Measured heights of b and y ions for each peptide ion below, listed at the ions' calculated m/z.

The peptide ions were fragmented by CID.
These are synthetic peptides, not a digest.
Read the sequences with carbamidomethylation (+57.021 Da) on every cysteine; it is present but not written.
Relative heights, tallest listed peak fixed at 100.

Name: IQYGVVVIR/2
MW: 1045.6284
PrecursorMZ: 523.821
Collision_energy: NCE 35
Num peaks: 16
175.119 5 y1+
242.150 33 b2+
288.203 6 y2+
387.271 7 y3+
403.250 2 y7++
405.213 10 b3+
462.235 3 b4+
467.279 8 y8++
486.340 17 y4+
561.303 8 b5+
585.408 3 y5+
642.430 19 y6+
660.372 4 b6+
759.440 3 b7+
805.493 100 y7+
872.524 4 b8+

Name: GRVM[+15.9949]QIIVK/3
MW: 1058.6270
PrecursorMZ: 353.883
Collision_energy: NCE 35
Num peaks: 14
147.113 5 y1+
214.130 2 b2+
230.620 4 b4++
246.181 3 y2+
294.650 8 b5++
313.198 2 b3+
359.265 18 y3+
407.734 100 b7++
423.760 3 y7++
457.268 17 b8++
460.234 2 b4+
472.349 6 y4+
588.292 4 b5+
600.408 2 y5+

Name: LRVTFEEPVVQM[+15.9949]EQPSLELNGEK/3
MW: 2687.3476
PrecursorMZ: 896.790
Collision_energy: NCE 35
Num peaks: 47
333.177 3 y3+
447.220 5 y4+
470.309 2 b4+
486.761 2 b8++
493.761 10 y9++
536.295 2 b9++
557.791 2 y10++
560.304 9 y5+
585.830 7 b10++
617.377 3 b5+
649.859 7 b11++
689.346 12 y6+
695.830 6 y12++
723.376 16 b12++
746.420 6 b6+
759.859 16 y13++
787.898 20 b13++
802.430 9 y7+
809.393 15 y14++
851.927 100 b14++
858.927 1 y15++
875.462 29 b7+
889.463 7 y8+
907.454 9 y16++
943.969 2 b16++
971.975 1 y17++
972.515 4 b8+
986.515 93 y9+
1000.512 11 b17++
1065.033 10 b18++
1071.583 18 b9+
1110.031 1 y19++
1114.574 10 y10+
1121.575 9 b19++
1170.652 20 b10+
1178.596 7 b20++
1207.107 1 b21++
1210.089 1 y21++
1243.616 10 y11+
1271.628 8 b22++
1298.710 7 b11+
1390.652 5 y12+
1445.746 2 b12+
1518.710 3 y13+
1574.788 2 b13+
1617.779 1 y14+
1702.847 3 b14+

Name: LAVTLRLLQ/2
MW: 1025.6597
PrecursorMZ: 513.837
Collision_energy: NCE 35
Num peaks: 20
147.076 6 y1+
185.128 19 b2+
260.160 10 y2+
284.197 12 b3+
372.242 1 y6++
373.245 6 y3+
384.261 2 b7++
385.245 13 b4+
421.777 37 y7++
440.803 15 b8++
457.295 11 y8++
498.329 22 b5+
529.346 23 y4+
642.430 25 y5+
654.430 14 b6+
743.477 57 y6+
767.514 26 b7+
842.546 41 y7+
880.598 100 b8+
913.583 4 y8+

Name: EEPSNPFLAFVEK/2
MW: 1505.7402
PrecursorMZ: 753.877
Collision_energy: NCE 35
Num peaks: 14
259.092 2 b2+
375.224 3 y3+
522.292 12 y4+
557.220 3 b5+
593.329 9 y5+
624.835 100 y11++
706.413 3 y6+
853.482 2 y7+
950.535 44 y8+
985.463 2 b9+
1064.578 3 y9+
1151.609 1 y10+
1248.662 9 y11+
1360.642 1 b12+

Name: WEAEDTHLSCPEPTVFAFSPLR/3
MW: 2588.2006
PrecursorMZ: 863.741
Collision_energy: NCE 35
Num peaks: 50
288.203 2 y2+
310.182 2 y5++
316.129 9 b2+
385.256 11 y3+
387.166 9 b3+
419.235 1 y7++
472.288 29 y4+
491.717 3 b8++
516.209 4 b4+
519.293 1 y9++
535.233 1 b9++
567.819 38 y10++
615.248 6 b10++
619.356 47 y5+
631.236 3 b5+
632.340 6 y11++
663.775 6 b11++
680.867 32 y12++
690.393 45 y6+
728.296 40 b12++
732.284 10 b6+
760.882 26 y13++
776.822 10 b13++
804.398 8 y14++
827.346 26 b14++
837.462 100 y7+
869.342 2 b7+
876.880 10 b15++
929.469 6 y16++
936.530 24 y8+
950.415 28 b16++
979.993 8 y17++
982.427 10 b8+
985.933 41 b17++
1037.578 16 y9+
1059.467 30 b18++
1069.458 16 b9+
1102.028 9 y19++
1102.983 15 b19++
1134.631 56 y10+
1137.547 53 y20++
1151.510 2 b20++
1202.068 5 y21++
1208.052 8 b21++
1229.489 35 b10+
1263.673 4 y11+
1326.542 1 b11+
1360.726 10 y12+
1455.584 35 b12+
1552.637 2 b13+